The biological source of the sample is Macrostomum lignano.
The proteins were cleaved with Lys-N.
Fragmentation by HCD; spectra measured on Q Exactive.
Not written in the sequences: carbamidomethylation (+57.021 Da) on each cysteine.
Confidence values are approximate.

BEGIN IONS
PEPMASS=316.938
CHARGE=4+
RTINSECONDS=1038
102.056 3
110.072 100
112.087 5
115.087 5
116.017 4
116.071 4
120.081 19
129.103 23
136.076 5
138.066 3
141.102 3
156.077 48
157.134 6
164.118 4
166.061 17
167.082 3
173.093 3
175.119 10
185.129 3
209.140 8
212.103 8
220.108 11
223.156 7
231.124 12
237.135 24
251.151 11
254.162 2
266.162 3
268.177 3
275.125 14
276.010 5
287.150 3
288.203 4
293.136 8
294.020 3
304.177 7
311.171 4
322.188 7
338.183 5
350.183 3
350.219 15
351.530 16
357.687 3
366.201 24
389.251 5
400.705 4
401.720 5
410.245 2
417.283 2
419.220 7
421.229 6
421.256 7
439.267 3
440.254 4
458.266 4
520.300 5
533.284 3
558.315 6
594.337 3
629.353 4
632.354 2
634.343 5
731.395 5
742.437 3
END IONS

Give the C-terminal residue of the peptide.
Histidine, written H.

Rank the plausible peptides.
1) IVHLAPNVKHH (confidence 99%)

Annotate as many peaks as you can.
Imm-H at 110.072; y1-H2O at 138.066; y1 at 156.077; int LA-CO at 157.134; int LA at 185.129; int VH-CO at 209.140; int PN at 212.103; int HL-CO at 223.156; int VH at 237.135; int HL at 251.151; int KH at 266.162; y2-H2O at 275.125; y2 at 293.136; int PNV at 311.171; int HLA at 322.188; b3 at 350.219; y9+++ at 351.530; y6-NH3++ at 357.687; y6++ at 366.201; y7++ at 401.720; y3 at 421.229; int VHLA at 421.256; int PNVK at 439.267; y8++ at 458.266; y4 at 520.300; y5 at 634.343; y6 at 731.395

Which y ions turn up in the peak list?
y1, y2, y3, y4, y5, y6, y7, y8 and y9.

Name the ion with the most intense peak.
m/z 110.072 corresponds to Imm-H, i.e. the immonium ion of histidine.